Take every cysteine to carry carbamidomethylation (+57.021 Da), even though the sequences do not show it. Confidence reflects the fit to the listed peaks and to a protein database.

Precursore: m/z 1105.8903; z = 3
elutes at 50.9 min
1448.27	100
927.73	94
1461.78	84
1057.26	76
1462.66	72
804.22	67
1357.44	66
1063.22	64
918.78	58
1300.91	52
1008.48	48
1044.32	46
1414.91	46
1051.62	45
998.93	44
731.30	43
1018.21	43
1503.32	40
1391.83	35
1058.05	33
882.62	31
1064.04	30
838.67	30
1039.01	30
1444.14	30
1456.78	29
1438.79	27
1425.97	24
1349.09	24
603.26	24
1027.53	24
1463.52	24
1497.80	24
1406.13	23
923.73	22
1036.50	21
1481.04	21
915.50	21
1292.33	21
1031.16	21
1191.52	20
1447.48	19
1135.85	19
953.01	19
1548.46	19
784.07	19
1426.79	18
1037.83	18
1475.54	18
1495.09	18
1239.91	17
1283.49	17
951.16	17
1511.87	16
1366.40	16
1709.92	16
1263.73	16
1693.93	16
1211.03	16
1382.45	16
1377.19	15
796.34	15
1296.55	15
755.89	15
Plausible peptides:
#1 KGHVLFRPTVSQQQSCPTCSTSLLNGHFK via the M+1 peak 0.80
What each peak is: 804.22 b14++ | 838.67 b7 or b15-H2O++ | 915.50 y8 | 927.73 b16++ or y24+++ | 1036.50 b9 | 1063.22 y28+++ | 1135.85 b10 | 1263.73 y11 | 1300.91 b23++ | 1357.44 b24++ | 1447.48 y25++ | 1461.78 y13 | 1462.66 y13 M+1 | 1693.93 b15

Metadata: Taxon: Homo sapiens. The sample: material: blood plasma, immunodepleted of 14 abundant proteins. The enzyme used for digestion was trypsin. Setup: LTQ Orbitrap Elite, CID. MS2 resolution: low (0.5 m/z tolerance).